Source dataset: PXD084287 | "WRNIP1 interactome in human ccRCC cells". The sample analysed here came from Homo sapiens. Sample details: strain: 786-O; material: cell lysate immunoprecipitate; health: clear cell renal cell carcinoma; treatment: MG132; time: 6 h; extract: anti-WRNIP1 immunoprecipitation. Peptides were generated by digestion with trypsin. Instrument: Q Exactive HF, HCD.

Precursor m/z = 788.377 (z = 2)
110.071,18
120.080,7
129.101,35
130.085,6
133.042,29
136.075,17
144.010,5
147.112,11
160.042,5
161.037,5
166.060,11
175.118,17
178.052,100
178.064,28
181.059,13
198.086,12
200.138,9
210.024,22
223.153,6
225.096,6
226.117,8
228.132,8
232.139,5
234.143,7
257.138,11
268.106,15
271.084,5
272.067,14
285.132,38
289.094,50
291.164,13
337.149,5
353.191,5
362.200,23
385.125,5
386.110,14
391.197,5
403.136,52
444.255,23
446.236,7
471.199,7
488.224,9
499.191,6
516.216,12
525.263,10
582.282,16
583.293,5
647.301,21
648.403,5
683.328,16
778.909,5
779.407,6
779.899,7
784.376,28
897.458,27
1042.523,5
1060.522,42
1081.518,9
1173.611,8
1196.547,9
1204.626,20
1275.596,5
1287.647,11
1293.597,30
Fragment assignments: [(129.10, "y1-H2O"), (130.09, "y1-NH3"), (133.04, "a1"), (136.08, "imm. Y"), (147.11, "y1"), (200.14, "int. NI-CO"), (228.13, "int. NI"), (234.14, "y2"), (271.08, "b2-H2O"), (272.07, "b2-NH3"), (289.09, "b2"), (291.16, "y3"), (362.20, "y4"), (385.13, "b3-H2O"), (386.11, "b3-NH3"), (391.20, "int. NIY"), (403.14, "b3"), (488.22, "a4"), (499.19, "b4-NH3"), (516.22, "b4"), (525.26, "y5"), (582.28, "y6"), (683.33, "y7"), (784.38, "y8"), (897.46, "y9"), (1060.52, "y10"), (1173.61, "y11"), (1287.65, "y12")]
Proposed peptide: C(cam)QNIYLTTGYAGSK (99%)
Molecular formula: C68H106N18O23S; Calculated mass: 1574.7399 Da; Explained intensity: 49%; Backbone bonds with an ion: 12 of 13; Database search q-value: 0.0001; Organism: Homo sapiens; Order not fixed by the main ion series: C1-Q2